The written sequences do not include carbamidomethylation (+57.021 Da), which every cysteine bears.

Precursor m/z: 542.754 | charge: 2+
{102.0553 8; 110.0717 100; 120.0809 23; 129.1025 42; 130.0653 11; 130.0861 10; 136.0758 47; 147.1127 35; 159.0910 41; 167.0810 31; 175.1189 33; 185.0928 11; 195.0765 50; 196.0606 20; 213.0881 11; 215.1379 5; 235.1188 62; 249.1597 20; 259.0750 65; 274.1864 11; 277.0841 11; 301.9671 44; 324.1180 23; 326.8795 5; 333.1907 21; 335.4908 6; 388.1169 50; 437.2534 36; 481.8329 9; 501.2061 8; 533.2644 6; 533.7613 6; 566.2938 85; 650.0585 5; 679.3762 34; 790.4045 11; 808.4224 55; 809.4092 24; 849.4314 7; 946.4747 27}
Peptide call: EM(+15.99)EIEYVR
Est. probability: 0.99
PTMs: oxidation on M2; Elemental formula: C46H73N11O17S; Monoisotopic mass: 1083.4907 Da; Bond coverage: 6 of 7; Measured neutral mass: 1083.493 Da; Order not fixed by the main ion series: E1-M2
Peak labels:
mz,ion
102.0553,a1
136.0758,Imm-Y
175.1189,y1
213.0881,b2-CH4SO
259.0750,b2-H2O
274.1864,y2
277.0841,b2
388.1169,b3-H2O
437.2534,y3
501.2061,b4-H2O
566.2938,y4
679.3762,y5
790.4045,y6-H2O
808.4224,y6

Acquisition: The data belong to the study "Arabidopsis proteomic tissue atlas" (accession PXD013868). Taxon: Arabidopsis thaliana. Sample details: strain: Columbia-0; genotype: wild type. Digestion enzyme: trypsin. Spectra were acquired by HCD fragmentation; the instrument was Q Exactive HF.